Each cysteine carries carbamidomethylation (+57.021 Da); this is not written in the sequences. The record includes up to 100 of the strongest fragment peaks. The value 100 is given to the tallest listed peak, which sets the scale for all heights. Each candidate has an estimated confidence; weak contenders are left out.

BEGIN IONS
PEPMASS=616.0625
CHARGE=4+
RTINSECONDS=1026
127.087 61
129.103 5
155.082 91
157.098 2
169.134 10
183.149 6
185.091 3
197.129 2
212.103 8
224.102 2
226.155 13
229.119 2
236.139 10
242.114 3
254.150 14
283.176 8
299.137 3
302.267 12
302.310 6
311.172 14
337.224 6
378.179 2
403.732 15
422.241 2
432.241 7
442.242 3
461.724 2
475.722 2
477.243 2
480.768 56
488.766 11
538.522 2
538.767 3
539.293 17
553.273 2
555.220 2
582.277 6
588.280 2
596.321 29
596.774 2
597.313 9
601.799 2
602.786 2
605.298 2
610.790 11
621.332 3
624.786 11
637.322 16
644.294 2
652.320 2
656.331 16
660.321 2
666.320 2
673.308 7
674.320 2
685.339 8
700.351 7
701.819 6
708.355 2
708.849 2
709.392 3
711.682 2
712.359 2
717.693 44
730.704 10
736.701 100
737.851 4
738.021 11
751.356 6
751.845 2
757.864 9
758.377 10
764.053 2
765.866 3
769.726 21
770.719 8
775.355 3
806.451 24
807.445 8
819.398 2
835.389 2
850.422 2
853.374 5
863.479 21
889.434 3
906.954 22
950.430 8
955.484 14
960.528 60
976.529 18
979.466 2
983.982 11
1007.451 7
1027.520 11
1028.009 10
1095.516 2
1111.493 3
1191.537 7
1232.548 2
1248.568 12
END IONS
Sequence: GPVGPSGPP[+15.9949]GKDGTSGHPGPIGPP[+15.9949]GPR
Assignment confidence: fair, 65%
Fragment annotation: y4 442.242, y5 539.293, y6 596.321, y7 709.392, y8 806.451, y8^2 403.732, y9 863.479, y9^2 432.241, y10 960.528, y10^2 480.768, y13^2 621.332, y15^2 700.351, y16^2 757.864, y18^2 850.422, y19^2 906.954, y20^2 955.484, y20^3 637.322, y21^2 983.982, y21^3 656.331, y22^2 1027.520, y22^3 685.339, y23^3 717.693, y24^3 736.701, y25^3 769.726, b2 155.082, b3 254.150, b4 311.172, b10 819.398, b14^2 610.790, b17^2 751.356, b24^3 711.682, b25^2 1095.516, b25^3 730.704, b3-H2O 236.139, b6-H2O 477.243, b14-H2O^2 601.799, b16-NH3^2 674.320, a2 127.087, a3 226.155, a4 283.176, int VG-CO 129.103, int VG 157.098, int PV-CO 169.134, int PS 185.091, int PV 197.129, int GPS-H2O 224.102, int GPS 242.114, int GPSG 299.137, int PGPIG 422.241

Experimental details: Source organism: Homo sapiens. Conditions of this sample: material: sural nerve. Proteins were cut into peptides with trypsin. Peptides were fragmented with HCD and the spectra were recorded on Q Exactive HF.